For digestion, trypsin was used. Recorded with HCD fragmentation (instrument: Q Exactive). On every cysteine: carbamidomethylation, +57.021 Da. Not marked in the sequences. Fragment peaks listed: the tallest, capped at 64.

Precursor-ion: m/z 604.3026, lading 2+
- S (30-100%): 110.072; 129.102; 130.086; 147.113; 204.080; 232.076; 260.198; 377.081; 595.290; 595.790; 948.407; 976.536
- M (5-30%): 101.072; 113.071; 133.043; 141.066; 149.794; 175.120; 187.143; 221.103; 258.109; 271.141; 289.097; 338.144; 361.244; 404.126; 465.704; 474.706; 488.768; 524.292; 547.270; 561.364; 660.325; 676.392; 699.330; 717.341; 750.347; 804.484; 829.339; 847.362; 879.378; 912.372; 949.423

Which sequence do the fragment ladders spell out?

Precursor m/z = 604.3026, charge = 2+, neutral mass = 1206.591 Da.

y ladder from the C-terminus, baseline water + proton = 19.018:
y1 147.113: +128.095 = K
y2 260.198: +113.085 = L/I
y3 361.244: +101.046 = T
y5 561.364: +200.120 = a gap consistent with L/I + S, or T + V
y6 676.392: +115.028 = D
y7 804.484: +128.092 = K
y9 976.536: +172.052 = a gap consistent with D + G
Interval from the last y ion to the full peptide (MH+): 231.06 = a gap consistent with A + C(+57.02)

b ladder, starting at 1.007 for a proton, read from the N-terminus:
b2 232.076: +231.069 = a gap consistent with A + C(+57.02)
b3 289.097: +57.021 = G
b4 404.126: +115.029 = D
b? 847.362: +443.236 = an unresolved gap
b? 948.407: +101.045 = T
From the last b ion to the whole peptide (MH+ - H2O): 241.18 = a gap consistent with K + L/I

Combined: [gap 231.069]GDKD[gap 200.120]TLK. These steps give only the mass of each gap. L is written for L/I.

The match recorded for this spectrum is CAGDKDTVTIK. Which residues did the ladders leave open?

231.069: C(+57.02)A, 231.068 by calculation
200.120: TV, 200.116 by calculation
Peptide mass: 1206.591 Da (calculated).

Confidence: 99%
Peak annotations: 129.10 (y1-H2O), 130.09 (y1-NH3), 133.04 (a1), 147.11 (y1), 204.08 (a2), 232.08 (b2), 260.20 (y2), 289.10 (b3), 361.24 (y3), 404.13 (b4), 465.70 (b9-H2O++), 474.71 (b9++), 488.77 (y9++), 524.29 (y10++), 561.36 (y5), 595.29 (prec-H2O++), 595.79 (prec-NH3++), 676.39 (y6), 804.48 (y7), 829.34 (b8-H2O), 847.36 (b8), 948.41 (b9), 976.54 (y9)